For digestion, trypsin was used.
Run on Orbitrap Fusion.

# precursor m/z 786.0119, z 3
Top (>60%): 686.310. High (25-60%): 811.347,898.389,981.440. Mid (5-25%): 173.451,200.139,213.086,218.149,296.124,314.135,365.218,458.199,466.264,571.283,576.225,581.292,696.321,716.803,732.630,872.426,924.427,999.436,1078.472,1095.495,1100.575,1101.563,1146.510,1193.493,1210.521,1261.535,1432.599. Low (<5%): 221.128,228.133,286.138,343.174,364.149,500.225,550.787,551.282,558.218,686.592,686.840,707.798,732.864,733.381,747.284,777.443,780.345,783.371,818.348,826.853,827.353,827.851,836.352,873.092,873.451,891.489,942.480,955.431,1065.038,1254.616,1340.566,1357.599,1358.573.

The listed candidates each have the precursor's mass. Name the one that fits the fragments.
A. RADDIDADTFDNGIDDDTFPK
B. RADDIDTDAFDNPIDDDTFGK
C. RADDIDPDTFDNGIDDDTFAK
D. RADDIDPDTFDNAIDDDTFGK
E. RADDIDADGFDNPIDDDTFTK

Answer: C (RADDIDPDTFDNGIDDDTFAK). The counts of b and y ions that match are 4 for A, 5 for B, 22 for C, 15 for D and 4 for E.

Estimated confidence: 0.99
Interpreted peaks:
200.139,y_2-H2O
213.086,internal DP
218.149,y_2
286.138,internal GID
296.124,internal PDT-H2O
314.135,internal PDT
343.174,b_3
364.149,internal DTF
365.218,y_3
458.199,b_4
466.264,y_4
500.225,b_9 2+
571.283,b_5
581.292,y_5
686.310,b_6
696.321,y_6
707.798,b_13-H2O 2+
716.803,b_13 2+
783.371,b_7
811.347,y_7
826.853,y_15-H2O 2+
827.353,y_15-NH3 2+
827.851,y_15-NH3 2+ iso1
898.389,b_8
924.427,y_8
999.436,b_9
1078.472,y_10-NH3
1095.495,y_10
1146.510,b_10
1193.493,y_11-NH3
1210.521,y_11
1261.535,b_11
1340.566,y_12-NH3
1357.599,y_12
1432.599,b_13